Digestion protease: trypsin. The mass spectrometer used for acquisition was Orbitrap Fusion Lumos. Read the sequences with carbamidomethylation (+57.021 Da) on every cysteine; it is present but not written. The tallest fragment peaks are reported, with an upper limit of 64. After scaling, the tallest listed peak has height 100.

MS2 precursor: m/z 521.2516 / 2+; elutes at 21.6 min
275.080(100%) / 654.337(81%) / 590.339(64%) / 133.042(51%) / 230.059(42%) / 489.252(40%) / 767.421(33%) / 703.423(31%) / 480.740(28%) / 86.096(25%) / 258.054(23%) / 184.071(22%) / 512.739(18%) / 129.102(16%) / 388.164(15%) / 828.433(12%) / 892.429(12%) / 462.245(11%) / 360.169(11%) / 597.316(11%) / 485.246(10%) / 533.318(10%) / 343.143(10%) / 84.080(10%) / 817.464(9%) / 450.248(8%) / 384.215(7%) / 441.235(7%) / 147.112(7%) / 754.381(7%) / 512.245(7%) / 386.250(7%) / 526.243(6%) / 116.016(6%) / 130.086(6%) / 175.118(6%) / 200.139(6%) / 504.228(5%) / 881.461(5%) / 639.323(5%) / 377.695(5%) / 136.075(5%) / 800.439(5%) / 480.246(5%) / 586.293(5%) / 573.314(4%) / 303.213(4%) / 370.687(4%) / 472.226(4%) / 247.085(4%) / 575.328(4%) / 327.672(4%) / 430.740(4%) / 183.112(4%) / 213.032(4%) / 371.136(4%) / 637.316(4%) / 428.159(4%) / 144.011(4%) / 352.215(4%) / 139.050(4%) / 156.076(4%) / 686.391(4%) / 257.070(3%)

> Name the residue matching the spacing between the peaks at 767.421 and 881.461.
The separation is 114.040, consistent with asparagine (N) at residue mass 114.043.

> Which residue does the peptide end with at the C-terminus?
Lysine (K)

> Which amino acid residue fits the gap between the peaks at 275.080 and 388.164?
Observed difference: 113.084. Matching residue: leucine or isoleucine (L/I). Residue mass: 113.084.

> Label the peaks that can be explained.
y1 +K = 147.112; y2 +R = 303.213; y3 +M[Oxidation] = 450.248; y4 +F = 597.316; y5 +G = 654.337; y5^2+ = 327.672; y6 +I = 767.421; y6^2+ = 384.215; y7 +N = 881.461; y7^2+ = 441.235; b2 +CN = 275.080; b3 +I = 388.164; y1-18 = 129.102; y1-17 = 130.086; y3-64 = 386.250; y4-64 = 533.318; y5-64 = 590.339; y5-17 = 637.316; y6-64 = 703.423; y6-64^2+ = 352.215; y7-64 = 817.464; b2-18 = 257.070; b2-17 = 258.054; b3-17 = 371.136; b4-17 = 428.159; a1 = 133.042; a2 = 247.085; a3 = 360.169; precursor-64^2+ = 489.252; precursor-18^2+ = 512.245; precursor-17^2+ = 512.739; imm. K-17 = 84.080; imm. L/I = 86.096

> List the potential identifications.
CNIGFM[Oxidation]RK
Conf.: 99%

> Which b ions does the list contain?
b2 and b3.

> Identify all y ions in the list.
y1, y2, y3, y4, y5, y6 and y7.

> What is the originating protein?
DUF4840 domain-containing protein (CLI71_02015, A0A2A6EIA7), residues 115 to 122; the same sequence is also encoded elsewhere (other genes: 9).